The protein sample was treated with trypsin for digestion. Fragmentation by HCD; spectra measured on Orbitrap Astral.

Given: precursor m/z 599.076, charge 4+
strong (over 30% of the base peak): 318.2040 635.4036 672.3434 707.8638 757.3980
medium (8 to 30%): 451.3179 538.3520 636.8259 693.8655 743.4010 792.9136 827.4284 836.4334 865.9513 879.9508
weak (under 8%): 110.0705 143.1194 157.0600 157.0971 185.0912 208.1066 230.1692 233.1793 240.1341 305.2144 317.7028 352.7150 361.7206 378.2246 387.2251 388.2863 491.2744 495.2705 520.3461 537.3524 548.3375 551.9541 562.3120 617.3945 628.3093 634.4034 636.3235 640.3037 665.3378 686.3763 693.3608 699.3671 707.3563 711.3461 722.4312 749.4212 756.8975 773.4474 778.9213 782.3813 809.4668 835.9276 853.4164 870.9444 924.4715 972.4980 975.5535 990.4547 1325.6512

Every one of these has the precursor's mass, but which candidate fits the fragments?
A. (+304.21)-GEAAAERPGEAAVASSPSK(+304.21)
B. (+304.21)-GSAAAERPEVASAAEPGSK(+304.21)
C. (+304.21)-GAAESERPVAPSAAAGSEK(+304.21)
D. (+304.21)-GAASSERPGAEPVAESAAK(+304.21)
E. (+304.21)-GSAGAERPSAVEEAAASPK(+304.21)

A, peptide (+304.21)-GEAAAERPGEAAVASSPSK(+304.21).

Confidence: confident, 99%
Identified fragments:
451.32  y1 +K(+304.21)
538.35  y2 +S
635.40  y3 +P
318.20  y3++
722.43  y4 +S
361.72  y4++
809.47  y5 +S
491.27  b2 +(+304.21)-GE
562.31  b3 +A
495.27  b7++
636.83  b10++ +PGE
672.34  b11++ +A
707.86  b12++ +A
757.40  b13++ +V
792.91  b14++ +A
836.43  b15++ +S
879.95  b16++ +S
520.35  y2-H2O
617.39  y3-H2O
352.72  y4-H2O++
686.38  b5-H2O
972.50  b7-NH3
628.31  b10-NH3++
827.43  b15-H2O++
870.94  b16-H2O++
157.10  SP-CO internal
185.09  SP internal
305.21  tag ion